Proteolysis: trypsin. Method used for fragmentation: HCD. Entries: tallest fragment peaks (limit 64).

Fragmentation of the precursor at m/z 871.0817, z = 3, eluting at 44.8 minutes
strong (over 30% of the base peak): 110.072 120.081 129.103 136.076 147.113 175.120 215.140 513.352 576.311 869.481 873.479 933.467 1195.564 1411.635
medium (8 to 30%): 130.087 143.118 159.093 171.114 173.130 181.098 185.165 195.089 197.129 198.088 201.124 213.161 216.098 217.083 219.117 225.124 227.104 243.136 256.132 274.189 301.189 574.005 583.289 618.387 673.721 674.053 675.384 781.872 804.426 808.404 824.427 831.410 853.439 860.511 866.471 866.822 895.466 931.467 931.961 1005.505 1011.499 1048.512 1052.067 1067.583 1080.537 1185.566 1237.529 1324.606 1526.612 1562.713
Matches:
#1 ELDSASFSLVAEEDSGDLRKEEGK 90%
Formula: C109H175N29O45; Explained intensity: 25%; Cleavages seen: 6 of 23
Annotation: imm(F) (120.081), y(1)-H2O (129.103), y(1)-NH3 (130.087), y(1) (147.113), a(2) (215.140), b(2)-H2O (225.124), b(2) (243.136), y(14)++ (781.872), y(15)++ (831.410), y(17)++ (931.467), y(17)++ isotope (931.961), y(19)++ (1048.512), b(22)-H2O++ (1195.564), y(14) (1562.713)
Probable co-eluting peptide: GTGLSEDFEEVSVQSR (2+, m/z 870.41): y(1) (175.120), b(3) (216.098), y(5) (576.311), y(6) (675.384), y(7) (804.426), y(8) (933.467), y(9) (1080.537), y(11) (1324.606), y(12) (1411.635)